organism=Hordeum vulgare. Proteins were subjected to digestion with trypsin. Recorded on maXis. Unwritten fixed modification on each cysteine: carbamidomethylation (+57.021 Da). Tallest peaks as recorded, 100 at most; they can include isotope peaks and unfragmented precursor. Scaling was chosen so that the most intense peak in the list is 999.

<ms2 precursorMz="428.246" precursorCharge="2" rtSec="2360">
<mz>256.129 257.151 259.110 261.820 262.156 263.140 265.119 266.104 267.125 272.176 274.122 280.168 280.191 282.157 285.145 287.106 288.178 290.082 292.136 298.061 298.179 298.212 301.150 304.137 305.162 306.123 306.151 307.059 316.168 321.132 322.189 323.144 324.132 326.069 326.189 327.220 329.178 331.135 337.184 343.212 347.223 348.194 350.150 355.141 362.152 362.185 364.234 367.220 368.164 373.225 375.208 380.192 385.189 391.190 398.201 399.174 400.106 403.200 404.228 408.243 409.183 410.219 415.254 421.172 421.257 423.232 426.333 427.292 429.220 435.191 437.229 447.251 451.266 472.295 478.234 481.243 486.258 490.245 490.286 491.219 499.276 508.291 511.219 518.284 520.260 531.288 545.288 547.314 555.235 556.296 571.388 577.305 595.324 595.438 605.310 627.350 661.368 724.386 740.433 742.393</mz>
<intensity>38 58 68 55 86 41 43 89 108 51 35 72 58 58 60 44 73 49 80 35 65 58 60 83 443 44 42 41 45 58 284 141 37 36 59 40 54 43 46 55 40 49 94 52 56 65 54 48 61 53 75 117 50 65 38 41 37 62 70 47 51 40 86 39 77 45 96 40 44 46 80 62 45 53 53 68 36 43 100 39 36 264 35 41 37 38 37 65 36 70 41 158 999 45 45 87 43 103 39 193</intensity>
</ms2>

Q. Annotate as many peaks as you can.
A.
y2	322.189
y3	421.257
y4	508.291
y5	595.324
y6	742.393
b3	348.194
y2-17	305.162
y3-17	404.228
y6-18	724.386

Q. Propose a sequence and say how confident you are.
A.
#1 LFSSVFR | 0.90